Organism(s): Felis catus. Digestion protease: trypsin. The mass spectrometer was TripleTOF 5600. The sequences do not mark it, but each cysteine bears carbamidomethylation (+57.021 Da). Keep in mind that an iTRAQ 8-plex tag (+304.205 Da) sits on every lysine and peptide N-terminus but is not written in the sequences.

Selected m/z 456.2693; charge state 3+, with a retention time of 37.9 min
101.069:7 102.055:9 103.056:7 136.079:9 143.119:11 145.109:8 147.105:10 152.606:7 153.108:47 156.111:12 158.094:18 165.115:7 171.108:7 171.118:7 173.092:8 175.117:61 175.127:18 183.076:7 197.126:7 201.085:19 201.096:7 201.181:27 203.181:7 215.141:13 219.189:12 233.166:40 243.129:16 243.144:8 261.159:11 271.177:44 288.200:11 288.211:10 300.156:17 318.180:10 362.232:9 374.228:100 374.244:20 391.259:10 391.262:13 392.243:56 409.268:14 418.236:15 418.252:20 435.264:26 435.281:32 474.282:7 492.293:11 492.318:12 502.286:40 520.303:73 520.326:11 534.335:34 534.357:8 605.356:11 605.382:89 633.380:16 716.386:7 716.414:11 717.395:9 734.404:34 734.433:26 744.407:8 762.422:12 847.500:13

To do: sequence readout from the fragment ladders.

Precursor (3+) at m/z 456.2693: neutral mass 1365.786 Da.

Start at 19.018 (water plus a proton) and follow the y series from the C-terminus:
y1 175.117: +156.099 = R
y2 288.200: +113.083 = L/I
y3 435.264: +147.064 = F
y4 534.335: +99.071 = V
y5 605.382: +71.047 = A
y7 847.500: +242.118 = possibly E + L/I, or N + Q
Last y -> MH+ (whole peptide): 519.29 = possibly N + T, or Q + S, after taking off the terminal +304.21

In the b series, reading runs from the N-terminus and begins at a proton (1.007):
b1 392.243: +391.236 = S with the terminal +304.21
b2 520.303: +128.060 = Q
b3 633.380: +113.077 = L/I
b4 762.422: +129.042 = E

Peptide matched to the spectrum: SQLEAVFLR, computed mass 1365.792 Da. The masses do not tell L from I, so that choice is not read from the ladders.

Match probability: 99%
Peak identities: immonium Q 101.07, immonium E 102.06, y1-17 158.09, internal EA-28 173.09, y1 175.12, internal EA-18 183.08, internal EA 201.09, internal FL 261.16, y2-17 271.18, y2 288.20, internal AVF 318.18, b1 392.24, y3-17 418.25, y3 435.26, b2-18 502.29, b2 520.30, y4 534.34, y5 605.38, b3 633.38, y6-18 716.41, y6-17 717.40, y6 734.40, a4 734.43, b4-18 744.41, b4 762.42, y7 847.50